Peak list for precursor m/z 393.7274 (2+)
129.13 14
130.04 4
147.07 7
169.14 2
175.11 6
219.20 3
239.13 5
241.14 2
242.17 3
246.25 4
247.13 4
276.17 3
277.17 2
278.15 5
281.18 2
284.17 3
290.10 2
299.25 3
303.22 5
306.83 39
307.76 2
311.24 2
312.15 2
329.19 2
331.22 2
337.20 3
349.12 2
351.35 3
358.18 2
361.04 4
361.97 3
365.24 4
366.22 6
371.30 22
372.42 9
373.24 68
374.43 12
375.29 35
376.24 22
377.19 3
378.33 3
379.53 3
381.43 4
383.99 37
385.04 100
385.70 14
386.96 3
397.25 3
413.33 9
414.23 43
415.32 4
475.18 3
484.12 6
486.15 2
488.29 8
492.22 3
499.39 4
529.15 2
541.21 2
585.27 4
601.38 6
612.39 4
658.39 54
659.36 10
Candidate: KGIDPTR [99%]
Chemical formula: C33H59N11O11
Precursor mass error: +0.9 ppm
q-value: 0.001
Protein: UDP-N-acetyl-D-galactosamine dehydrogenase (SAMN02745229_01345, A0A1M5XVC5)
Position in protein: 51-57
Organism: Butyrivibrio fibrisolvens
Observed mass: 785.440 Da
Order not shown by the fragments: none
Peak labels:
129.13 14 ?
130.04 4 ?
147.07 7 ?
169.14 2 b2-NH3
175.11 6 y1
219.20 3 ?
239.13 5 ?
241.14 2 ?
242.17 3 ?
246.25 4 ?
247.13 4 ?
276.17 3 y2
277.17 2 ?
278.15 5 ?
281.18 2 b3-H2O
284.17 3 ?
290.10 2 ?
299.25 3 b3
303.22 5 ?
306.83 39 b6(2+)
307.76 2 ?
311.24 2 ?
312.15 2 ?
329.19 2 ?
331.22 2 ?
337.20 3 ?
349.12 2 ?
351.35 3 ?
358.18 2 ?
361.04 4 ?
361.97 3 ?
365.24 4 ?
366.22 6 ?
371.30 22 ?
372.42 9 ?
373.24 68 y3
374.43 12 y3 13C
375.29 35 ?
376.24 22 ?
377.19 3 ?
378.33 3 ?
379.53 3 ?
381.43 4 ?
383.99 37 ?
385.04 100 parent-H2O(2+)
385.70 14 parent-NH3(2+)
386.96 3 ?
397.25 3 b4-NH3
413.33 9 ?
414.23 43 b4
415.32 4 b4 13C
475.18 3 ?
484.12 6 ?
486.15 2 ?
488.29 8 y4
492.22 3 ?
499.39 4 ?
529.15 2 ?
541.21 2 ?
585.27 4 ?
601.38 6 y5
612.39 4 b6
658.39 54 y6
659.36 10 y6 13C

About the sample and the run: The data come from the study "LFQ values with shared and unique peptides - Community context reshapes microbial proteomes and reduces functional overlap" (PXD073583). The sample: medium: YCFA medium. The digesting enzyme was trypsin. For these spectra the fragmentation method was CID. Fragment m/z values are accurate only to about 0.5.